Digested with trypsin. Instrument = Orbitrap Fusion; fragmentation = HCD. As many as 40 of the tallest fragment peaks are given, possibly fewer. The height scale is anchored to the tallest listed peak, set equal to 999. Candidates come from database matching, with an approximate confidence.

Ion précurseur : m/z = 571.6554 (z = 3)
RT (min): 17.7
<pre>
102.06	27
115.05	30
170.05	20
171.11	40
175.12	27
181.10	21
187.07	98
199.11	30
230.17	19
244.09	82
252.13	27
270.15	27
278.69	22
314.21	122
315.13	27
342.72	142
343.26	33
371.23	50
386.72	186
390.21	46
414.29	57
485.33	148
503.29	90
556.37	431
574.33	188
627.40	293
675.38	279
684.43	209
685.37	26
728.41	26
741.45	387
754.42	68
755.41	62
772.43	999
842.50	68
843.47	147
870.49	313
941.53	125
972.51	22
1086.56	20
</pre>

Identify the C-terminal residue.
R = arginine.

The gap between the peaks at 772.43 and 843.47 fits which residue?
Gap 71.04: alanine (A), residue mass 71.04.

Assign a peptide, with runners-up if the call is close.
[+229.1629]-LAAAAGGEAPTALNTR
Reliability: confident

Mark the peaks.
imm. E at 102.06, GG internal at 115.05, PT-CO internal at 171.11, y1 at 175.12, PT-H2O internal at 181.10, GE internal at 187.07, PT internal at 199.11, cleaved tag at 230.17, GGE internal at 244.09, APT-H2O internal at 252.13, APT internal at 270.15, AGGE internal at 315.13, b1 at 343.26, y7(2+) at 386.72, y3 at 390.21, b2 at 414.29, b3 at 485.33, y4 at 503.29, b4 at 556.37, y5 at 574.33, b5 at 627.40, y6 at 675.38, b6 at 684.43, b7 at 741.45, y7-H2O at 754.42, y7-NH3 at 755.41, y7 at 772.43, a8 at 842.50, y8 at 843.47, b8 at 870.49, b9 at 941.53, y9 at 972.51, y11 at 1086.56

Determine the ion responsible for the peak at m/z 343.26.
The peak at m/z 343.26 is the ion b1, which here means the first residue (L), charge 1+.

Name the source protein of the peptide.
Flagellar associated protein (CHLRE_14g614850v5, A0A2K3CXH6), residues 193 to 208.